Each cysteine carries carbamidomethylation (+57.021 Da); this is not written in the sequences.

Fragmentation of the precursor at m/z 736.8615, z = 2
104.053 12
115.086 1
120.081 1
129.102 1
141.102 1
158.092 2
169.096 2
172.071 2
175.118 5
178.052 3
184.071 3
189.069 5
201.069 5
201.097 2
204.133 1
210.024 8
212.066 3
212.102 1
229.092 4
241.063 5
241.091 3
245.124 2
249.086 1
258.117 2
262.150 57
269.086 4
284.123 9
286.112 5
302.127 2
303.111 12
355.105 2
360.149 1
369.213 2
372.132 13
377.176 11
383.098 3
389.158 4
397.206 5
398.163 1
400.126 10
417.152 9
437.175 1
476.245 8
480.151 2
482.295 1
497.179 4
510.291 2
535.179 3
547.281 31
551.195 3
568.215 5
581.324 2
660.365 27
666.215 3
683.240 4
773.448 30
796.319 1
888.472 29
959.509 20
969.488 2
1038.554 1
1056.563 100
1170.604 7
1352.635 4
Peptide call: MGNNPADLLAVDSR
Probability: 99%
Also possible: nothing close
Mods: none
Formula: C60H101N19O22S
Calculated monoisotopic mass: 1471.7089 Da
Mass error: -0.3 ppm
Intensity explained: 84%
Cleavages seen: 12 of 13
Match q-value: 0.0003
From protein: Desmoglein-1 (DSG1, Q02413)
Species: Homo sapiens
Observed mass: 1471.708 Da
Peaks accounted for: 175.118 = y1 | 262.150 = y2 | 377.176 = y3 | 476.245 = y4 | 547.281 = y5 | 660.365 = y6 | 773.448 = y7 | 888.472 = y8 | 959.509 = y9 | 1056.563 = y10 | 1170.604 = y11 | 189.069 = b2 | 303.111 = b3 | 417.152 = b4 | 158.092 = y1-17 | 245.124 = y2-17 | 360.149 = y3-17 | 1038.554 = y10-18 | 400.126 = b4-17 | 497.179 = b5-17 | 568.215 = b6-17 | 683.240 = b7-17 | 796.319 = b8-17 | 389.158 = a4 | 141.102 = internal PA-28 | 169.096 = internal PA | 172.071 = internal GN | 201.097 = internal NN-28 | 212.102 = internal NP | 229.092 = internal NN | 284.123 = internal PAD | 286.112 = internal GNN | 397.206 = internal PADL | 398.163 = internal NPAD | 510.291 = internal PADLL | 581.324 = internal PADLLA | 104.053 = M immonium

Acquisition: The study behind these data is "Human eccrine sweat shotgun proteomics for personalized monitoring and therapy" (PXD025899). The sample was taken from Homo sapiens. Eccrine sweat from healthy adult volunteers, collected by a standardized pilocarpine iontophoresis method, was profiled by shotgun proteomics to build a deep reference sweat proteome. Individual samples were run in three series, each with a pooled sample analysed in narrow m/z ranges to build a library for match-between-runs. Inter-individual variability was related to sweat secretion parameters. Proteolytic enzyme: trypsin. Instrument: Q Exactive Plus. Charge deconvolution was applied to those fragments whose charge was readable.